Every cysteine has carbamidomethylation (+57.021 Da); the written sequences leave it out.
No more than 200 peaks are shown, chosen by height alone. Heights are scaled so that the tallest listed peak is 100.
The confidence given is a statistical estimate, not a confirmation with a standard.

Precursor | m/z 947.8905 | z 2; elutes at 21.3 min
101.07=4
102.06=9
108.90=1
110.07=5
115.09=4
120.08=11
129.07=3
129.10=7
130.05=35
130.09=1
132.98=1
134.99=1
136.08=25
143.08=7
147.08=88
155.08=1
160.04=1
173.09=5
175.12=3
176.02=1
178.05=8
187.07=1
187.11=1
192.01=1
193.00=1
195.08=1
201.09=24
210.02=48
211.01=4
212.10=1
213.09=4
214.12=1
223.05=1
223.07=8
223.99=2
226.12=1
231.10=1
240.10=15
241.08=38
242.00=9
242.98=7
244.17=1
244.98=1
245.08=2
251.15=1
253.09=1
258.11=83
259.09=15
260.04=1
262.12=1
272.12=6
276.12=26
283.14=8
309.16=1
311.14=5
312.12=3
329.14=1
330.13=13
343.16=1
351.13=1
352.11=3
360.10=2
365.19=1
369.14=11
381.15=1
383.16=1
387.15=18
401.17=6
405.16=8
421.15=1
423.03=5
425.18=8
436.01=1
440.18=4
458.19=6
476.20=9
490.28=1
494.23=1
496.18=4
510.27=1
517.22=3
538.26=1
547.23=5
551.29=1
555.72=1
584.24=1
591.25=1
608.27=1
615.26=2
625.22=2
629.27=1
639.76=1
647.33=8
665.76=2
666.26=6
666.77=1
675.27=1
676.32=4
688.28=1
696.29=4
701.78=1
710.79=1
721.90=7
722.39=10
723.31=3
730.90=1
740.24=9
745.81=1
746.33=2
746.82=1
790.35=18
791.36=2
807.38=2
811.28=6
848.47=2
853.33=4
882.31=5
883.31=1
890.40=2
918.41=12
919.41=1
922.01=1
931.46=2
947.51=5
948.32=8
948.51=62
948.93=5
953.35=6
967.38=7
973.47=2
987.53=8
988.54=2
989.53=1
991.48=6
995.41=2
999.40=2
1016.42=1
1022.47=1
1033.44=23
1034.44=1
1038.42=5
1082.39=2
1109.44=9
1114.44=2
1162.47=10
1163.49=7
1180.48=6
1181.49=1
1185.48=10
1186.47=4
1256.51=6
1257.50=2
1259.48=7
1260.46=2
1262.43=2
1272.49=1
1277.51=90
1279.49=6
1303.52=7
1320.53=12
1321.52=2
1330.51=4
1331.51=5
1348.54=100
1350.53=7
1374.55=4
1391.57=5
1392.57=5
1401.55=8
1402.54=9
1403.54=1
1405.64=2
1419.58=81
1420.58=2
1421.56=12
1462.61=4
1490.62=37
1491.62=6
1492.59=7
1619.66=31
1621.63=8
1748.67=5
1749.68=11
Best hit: YFNIHDQDEDAAAEEQ
Confidence: secure, 99%
Modifications: none; Chemical formula: C80H111N21O33; Backbone bonds with an ion: 13 of 15; Protein match: Large ribosomal subunit protein eL22 (ACA1_361020, L8HF78); Protein positions: 199-214; Measured neutral mass: 1893.766 Da; Order not shown by the fragments: Y1-F2, H5-D6
Peak annotations: Imm-Q 101.07; Imm-E 102.06; Imm-H 110.07; int. AA-CO 115.09; Imm-F 120.08; y1-H2O 129.07; y1-NH3 130.05; Imm-Y 136.08; int. AA 143.08; y1 147.08; int. AE-CO 173.09; int. DA 187.07; int. AE 201.09; int. AAA 214.12; int. DE 245.08; int. IH 251.15; int. HD 253.09; y2-H2O 258.11; y2-NH3 259.09; int. FN 262.12; int. AAE 272.12; y2 276.12; a2 283.14; b2 311.14; int. AEE-H2O 312.12; int. DAAA 329.14; int. AEE 330.13; int. AAAE 343.16; int. DED 360.10; int. NIH 365.19; int. HDQ 381.15; y3-H2O 387.15; int. AAEE 401.17; y3 405.16; b3 425.18; y4-H2O 458.19; y4 476.20; int. IHDQ 494.23; int. HDQD 496.18; a4 510.27; b8++ 517.22; b4 538.26; y5 547.23; b11-NH3++ 666.26; b11-NH3++ isotope 666.77; b12-NH3++ 701.78; b13++ 745.81; b6 790.35; b6 isotope 791.36; b7 918.41; b8 1033.44; b8 isotope 1034.44; b9 1162.47; b10 1277.51; b11-NH3 1331.51; b11 1348.54; b12 1419.58; b12 isotope 1420.58; b13 1490.62; b13 isotope 1491.62; b14 1619.66

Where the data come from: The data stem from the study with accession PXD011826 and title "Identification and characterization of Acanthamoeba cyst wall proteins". Material from Acanthamoeba castellanii str. Neff was analysed. Recorded for this sample: strain: Neff; material: purified mature cyst walls. Cleavage enzyme: trypsin.